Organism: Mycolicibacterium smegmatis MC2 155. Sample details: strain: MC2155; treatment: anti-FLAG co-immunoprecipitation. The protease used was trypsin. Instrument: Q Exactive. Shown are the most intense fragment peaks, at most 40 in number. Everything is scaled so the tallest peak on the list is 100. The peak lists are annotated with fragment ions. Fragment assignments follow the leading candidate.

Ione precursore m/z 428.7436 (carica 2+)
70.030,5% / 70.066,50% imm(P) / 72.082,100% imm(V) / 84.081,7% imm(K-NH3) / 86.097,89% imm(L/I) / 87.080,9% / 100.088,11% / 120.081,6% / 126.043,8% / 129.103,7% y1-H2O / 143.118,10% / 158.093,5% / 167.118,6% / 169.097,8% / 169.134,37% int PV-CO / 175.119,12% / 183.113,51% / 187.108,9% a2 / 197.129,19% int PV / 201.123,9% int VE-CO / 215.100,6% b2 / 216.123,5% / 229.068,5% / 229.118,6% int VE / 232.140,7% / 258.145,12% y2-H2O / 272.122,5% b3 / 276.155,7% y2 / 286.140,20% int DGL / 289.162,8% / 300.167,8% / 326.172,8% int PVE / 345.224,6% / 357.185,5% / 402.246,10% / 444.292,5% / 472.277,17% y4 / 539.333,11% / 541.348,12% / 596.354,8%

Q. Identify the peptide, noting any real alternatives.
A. VDGLPVEK [high, 95%]

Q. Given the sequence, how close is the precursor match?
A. The expected m/z is 428.7424, making the error +2.9 ppm.